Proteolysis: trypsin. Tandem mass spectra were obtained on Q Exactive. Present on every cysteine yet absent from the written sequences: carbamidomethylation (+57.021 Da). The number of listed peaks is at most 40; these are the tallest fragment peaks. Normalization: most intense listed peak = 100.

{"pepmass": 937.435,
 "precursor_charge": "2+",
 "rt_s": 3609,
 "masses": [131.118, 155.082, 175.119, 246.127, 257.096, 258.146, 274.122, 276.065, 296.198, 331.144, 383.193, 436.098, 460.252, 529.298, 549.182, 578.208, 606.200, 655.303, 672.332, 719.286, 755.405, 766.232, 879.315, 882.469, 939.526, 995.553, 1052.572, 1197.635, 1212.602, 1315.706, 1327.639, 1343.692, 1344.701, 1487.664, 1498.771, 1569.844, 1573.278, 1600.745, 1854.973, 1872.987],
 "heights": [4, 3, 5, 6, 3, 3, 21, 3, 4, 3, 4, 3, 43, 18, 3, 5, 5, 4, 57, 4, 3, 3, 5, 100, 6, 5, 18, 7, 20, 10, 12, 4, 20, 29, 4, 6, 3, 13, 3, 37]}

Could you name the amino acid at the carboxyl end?
Arginine, R.

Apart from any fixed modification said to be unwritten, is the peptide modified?
No modifications to list.

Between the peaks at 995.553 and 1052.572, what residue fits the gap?
Delta = 57.019; match: glycine (G) (residue mass 57.021).

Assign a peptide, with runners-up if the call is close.
ICICDCGLPIPDGVER - 99%

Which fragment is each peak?
882.47 [y8] | 672.33 [y6] | 460.25 [y4] | 1487.66 [y13] | 274.12 [b2] | 1212.60 [y11] | 1052.57 [y10] | 1600.75 [y14] | 1327.64 [y12] | 246.13 [a2] | 175.12 [y1] | 879.32 [b7] | 995.55 [y9] | 655.30 [y6-NH3] | 383.19 [int IPDG] | 436.10 [int CDC] | 331.14 [int CGL] | 276.07 [int CD] | 549.18 [int CICD]
Likely interfering peptide: RLENLEAIAEGFPGVEK (2+, m/z 936.50): 529.30 [y5] | 755.41 [b6] | 939.53 [b8] | 1343.69 [b12]